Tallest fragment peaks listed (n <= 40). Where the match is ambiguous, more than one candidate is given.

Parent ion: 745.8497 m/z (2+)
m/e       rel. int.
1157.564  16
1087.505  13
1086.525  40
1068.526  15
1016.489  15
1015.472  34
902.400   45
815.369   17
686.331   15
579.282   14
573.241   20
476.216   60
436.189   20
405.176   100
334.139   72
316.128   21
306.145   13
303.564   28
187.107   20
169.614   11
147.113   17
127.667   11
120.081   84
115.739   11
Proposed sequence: [Formyl]-GTFAALSELHC[Propionamide]DK
Estimated confidence: good, 90%
Modifications: formylation on the N-terminus and propionamide on C11
Molecular formula: C64H99N17O22S
Error: -1.5 ppm
Bonds covered: 9 of 12
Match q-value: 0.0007
Taxon: Bos taurus
Peaks accounted for:
* 120.081 = immonium F
* 147.113 = y1
* 306.145 = a3
* 316.128 = b3-H2O
* 334.139 = b3
* 405.176 = b4
* 436.189 = y3
* 476.216 = b5
* 573.241 = y4
* 579.282 = y10^2
* 686.331 = y5
* 815.369 = y6
* 902.400 = y7
* 1015.472 = y8
* 1068.526 = y9-H2O
* 1086.525 = y9
* 1157.564 = y10

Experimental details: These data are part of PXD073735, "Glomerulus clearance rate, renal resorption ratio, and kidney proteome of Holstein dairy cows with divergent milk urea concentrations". The sample was sourced from Bos taurus. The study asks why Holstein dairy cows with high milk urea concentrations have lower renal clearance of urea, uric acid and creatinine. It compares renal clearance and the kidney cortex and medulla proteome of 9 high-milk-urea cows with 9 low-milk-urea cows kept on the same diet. Sample conditions: strain: German Holstein; material: kidney cortex and medulla; medium: total mixed ration, 15% crude protein. Cleavage enzyme: trypsin. Acquired on Q Exactive HF.